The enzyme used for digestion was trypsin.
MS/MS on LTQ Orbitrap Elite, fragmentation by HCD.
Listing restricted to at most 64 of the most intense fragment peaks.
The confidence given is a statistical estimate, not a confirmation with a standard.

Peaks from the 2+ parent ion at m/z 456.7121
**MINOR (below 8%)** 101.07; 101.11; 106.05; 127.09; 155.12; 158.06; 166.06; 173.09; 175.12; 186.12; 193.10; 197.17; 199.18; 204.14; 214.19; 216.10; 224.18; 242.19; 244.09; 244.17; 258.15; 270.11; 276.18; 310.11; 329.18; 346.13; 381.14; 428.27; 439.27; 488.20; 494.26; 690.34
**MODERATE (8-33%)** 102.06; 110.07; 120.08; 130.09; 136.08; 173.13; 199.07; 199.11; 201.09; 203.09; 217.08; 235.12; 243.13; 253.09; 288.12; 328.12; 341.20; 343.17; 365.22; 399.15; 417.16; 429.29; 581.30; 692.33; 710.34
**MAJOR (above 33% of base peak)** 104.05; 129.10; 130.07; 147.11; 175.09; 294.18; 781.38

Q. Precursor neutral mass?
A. A neutral mass of 911.410 Da follows from (m/z − 1.00728) × 2.

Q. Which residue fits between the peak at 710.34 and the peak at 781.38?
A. Measured gap 71.04 versus residue mass 71.04: a match to alanine (A).

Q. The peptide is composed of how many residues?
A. The peptide has 8 residues.

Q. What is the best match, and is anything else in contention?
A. MAESEAFK
Confidence: confident
Close rivals: none in contention

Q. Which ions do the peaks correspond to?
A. K immonium = 101.11, E immonium = 102.06, M immonium = 104.05, F immonium = 120.08, y1-H2O = 129.10, y1-NH3 = 130.09, y1 = 147.11, int. AE-CO = 173.09, a2 = 175.09, int. ES-H2O = 199.07, int. AE = 201.09, b2 = 203.09, int. ES = 217.08, int. AES-H2O = 270.11, int. AES = 288.12, y2 = 294.18, int. ESE-H2O = 328.12, int. ESE = 346.13, y3 = 365.22, int. AESE = 417.16, y4 = 494.26, y5 = 581.30, y6-H2O = 692.33, y6 = 710.34, y7 = 781.38

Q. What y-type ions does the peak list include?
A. y1, y2, y3, y4, y5, y6 and y7.

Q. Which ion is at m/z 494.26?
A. The m/z 494.26 peak is y4, meaning the last 4 residues (EAFK), charge 1+.

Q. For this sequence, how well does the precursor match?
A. m/z calculated: 456.7102. Resulting error: +4.1 ppm.